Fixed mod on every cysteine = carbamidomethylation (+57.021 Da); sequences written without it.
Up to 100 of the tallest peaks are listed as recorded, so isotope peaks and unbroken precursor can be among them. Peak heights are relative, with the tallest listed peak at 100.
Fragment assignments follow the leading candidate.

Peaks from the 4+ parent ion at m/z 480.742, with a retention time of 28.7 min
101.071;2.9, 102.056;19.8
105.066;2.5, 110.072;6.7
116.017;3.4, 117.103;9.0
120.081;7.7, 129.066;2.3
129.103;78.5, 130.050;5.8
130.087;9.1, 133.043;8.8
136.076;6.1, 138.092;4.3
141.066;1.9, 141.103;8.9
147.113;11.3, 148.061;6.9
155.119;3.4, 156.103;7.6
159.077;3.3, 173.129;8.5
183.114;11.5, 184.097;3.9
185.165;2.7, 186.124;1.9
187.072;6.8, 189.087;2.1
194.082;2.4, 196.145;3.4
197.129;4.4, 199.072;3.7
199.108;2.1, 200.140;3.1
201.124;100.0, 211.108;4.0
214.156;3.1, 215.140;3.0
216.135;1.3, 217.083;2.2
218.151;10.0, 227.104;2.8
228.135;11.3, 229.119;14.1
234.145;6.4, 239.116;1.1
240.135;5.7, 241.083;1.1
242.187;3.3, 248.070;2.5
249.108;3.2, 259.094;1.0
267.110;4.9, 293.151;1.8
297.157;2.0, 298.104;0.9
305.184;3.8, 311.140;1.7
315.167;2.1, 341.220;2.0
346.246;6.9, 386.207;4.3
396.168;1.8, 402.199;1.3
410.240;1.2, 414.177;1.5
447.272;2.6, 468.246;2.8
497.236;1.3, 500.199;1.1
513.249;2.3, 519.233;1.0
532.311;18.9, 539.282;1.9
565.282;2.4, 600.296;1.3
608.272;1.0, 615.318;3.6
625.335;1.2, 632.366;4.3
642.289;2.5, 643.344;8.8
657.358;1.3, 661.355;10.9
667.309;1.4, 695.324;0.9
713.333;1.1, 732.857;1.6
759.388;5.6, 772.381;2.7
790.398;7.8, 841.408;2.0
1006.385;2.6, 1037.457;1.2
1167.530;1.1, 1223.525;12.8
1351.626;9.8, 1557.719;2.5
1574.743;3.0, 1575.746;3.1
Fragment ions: immonium Q at 101.071, immonium E at 102.056, y1-H2O at 129.103, y1-NH3 at 130.087, immonium C(cam) at 133.043, y1 at 147.113, y2-H2O at 200.140, a2 at 201.124, b2-H2O at 211.108, y2 at 218.151, b2 at 229.119, internal-KGE-H2O at 297.157, internal-KGE at 315.167, internal-LVQ at 341.220, y3 at 346.246, internal-GEKA at 386.207, internal-KGES at 402.199, y9²⁺ at 519.233, y5 at 532.311, y6-H2O at 643.344, y6 at 661.355, y12-H2O²⁺ at 667.309, y13²⁺ at 732.857, y7-H2O at 772.381, y7 at 790.398, y9 at 1037.457, y11 at 1223.525, y12 at 1351.626, y14-H2O at 1574.743, y14-NH3 at 1575.746
ID: DLVQLKGESCEEGEKAK
Certainty: 0.99
PTMs: only the fixed ones; Calculated mass: 1918.9306 Da; Protein match: Putative peptidase (ygeY, A0A0B7GUD4); Protein positions: 26-42; Observed mass: 1918.939 Da
Probably mixed in: HEFVEATE [z=2] - y1 at 148.061, y2 at 249.108, b2 at 267.110, b3 at 414.177, b4 at 513.249, b5 at 642.289, y6 at 695.324, b6 at 713.333

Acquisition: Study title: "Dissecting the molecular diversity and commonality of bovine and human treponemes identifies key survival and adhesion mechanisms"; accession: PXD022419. Sample details: material: cell pellet. Proteins were proteolysed with trypsin. The instrument used was Q Exactive.